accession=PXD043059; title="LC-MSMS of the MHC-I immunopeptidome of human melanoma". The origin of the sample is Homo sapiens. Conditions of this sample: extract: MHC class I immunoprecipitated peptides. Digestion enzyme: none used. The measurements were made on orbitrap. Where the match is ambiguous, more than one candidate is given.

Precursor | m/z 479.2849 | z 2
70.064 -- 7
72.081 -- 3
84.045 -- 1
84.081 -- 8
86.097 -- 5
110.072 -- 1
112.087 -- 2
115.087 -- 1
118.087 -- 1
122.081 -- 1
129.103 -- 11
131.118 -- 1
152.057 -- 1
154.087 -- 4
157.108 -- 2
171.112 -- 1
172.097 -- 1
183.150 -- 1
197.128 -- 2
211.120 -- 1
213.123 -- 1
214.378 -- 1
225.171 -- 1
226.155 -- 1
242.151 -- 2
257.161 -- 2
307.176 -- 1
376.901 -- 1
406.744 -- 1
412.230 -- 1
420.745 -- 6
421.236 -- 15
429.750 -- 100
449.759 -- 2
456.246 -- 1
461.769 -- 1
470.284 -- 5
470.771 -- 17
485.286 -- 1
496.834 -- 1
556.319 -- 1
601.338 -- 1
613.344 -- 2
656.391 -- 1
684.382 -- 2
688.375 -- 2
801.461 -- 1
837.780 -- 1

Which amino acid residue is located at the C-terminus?
Residue: valine (V).

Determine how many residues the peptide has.
9 residues in total.

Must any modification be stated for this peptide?
No, nothing to report.

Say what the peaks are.
470.77	precursor-NH3++
420.75	b8++
86.10	L/I immonium
470.28	precursor-H2O++
72.08	V immonium
684.38	b7
257.16	y2-NH3
688.38	y7
613.34	b6
112.09	R-NH3 immonium
307.18	b6++
801.46	y8
118.09	y1
412.23	b8-NH3++
556.32	b5
485.29	b4
84.05	Q-NH3 immonium
656.39	a7

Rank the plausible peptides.
1. RLSQAGARV | 0.99

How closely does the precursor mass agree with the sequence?
Expected m/z 479.2831; deviation +3.8 ppm.

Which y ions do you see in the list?
y1, y7 and y8.

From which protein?
DNA dC->dU-editing enzyme APOBEC-3F (APOBEC3F, Q8IUX4), residues 136 to 144 (shared; other genes: 1).

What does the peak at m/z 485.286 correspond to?
Identity of m/z 485.286: b4 - the first 4 residues (RLSQ), charge 1+.